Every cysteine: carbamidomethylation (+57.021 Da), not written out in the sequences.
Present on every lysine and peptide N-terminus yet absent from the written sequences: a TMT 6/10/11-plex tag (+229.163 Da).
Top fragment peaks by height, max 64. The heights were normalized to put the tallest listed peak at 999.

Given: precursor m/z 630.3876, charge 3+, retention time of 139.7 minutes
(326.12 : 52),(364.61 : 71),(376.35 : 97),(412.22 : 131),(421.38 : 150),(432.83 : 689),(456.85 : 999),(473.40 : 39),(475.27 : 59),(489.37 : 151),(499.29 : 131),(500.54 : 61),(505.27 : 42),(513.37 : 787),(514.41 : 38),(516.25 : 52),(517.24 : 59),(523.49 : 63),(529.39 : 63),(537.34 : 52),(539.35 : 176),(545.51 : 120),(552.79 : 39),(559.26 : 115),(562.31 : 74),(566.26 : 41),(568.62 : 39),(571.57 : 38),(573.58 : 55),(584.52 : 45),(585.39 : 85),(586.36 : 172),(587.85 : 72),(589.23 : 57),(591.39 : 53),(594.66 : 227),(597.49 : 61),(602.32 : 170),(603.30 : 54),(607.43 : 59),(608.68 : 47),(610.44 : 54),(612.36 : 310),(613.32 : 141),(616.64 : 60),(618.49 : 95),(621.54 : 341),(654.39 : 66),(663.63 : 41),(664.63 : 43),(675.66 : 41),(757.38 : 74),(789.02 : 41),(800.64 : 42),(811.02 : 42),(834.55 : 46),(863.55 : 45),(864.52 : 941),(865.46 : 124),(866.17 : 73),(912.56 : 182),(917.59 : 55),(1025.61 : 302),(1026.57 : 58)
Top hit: GGGLITLALPLDYK (confidence 90%)
Monoisotopic mass: 1888.1439 Da; Error: -1.6 ppm; Explained intensity: 56%; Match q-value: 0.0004; Source protein: Cadherin EGF LAG seven-pass G-type receptor 1 (CELSR1, Q9NYQ6); Protein positions: 740-753; Organism: Homo sapiens; Neutral mass: 1888.141 Da
Interpreted peaks: [(376.35, "y1"), (539.35, "y2"), (654.39, "y3"), (864.52, "y5"), (432.83, "y5++"), (489.37, "y6++"), (421.38, "b7++"), (912.56, "b8"), (456.85, "b8++"), (1025.61, "b9"), (513.37, "b9++"), (618.49, "b11++"), (412.22, "b7-H2O++"), (865.46, "y5 M+1"), (1026.57, "b9 M+1")]

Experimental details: Source organism: Homo sapiens. The sample: fraction: 5. Enzyme used for proteolysis: trypsin. The instrument in this experiment was Orbitrap Fusion Lumos; ions were fragmented by CID. Fragment tolerance: 0.5 m/z.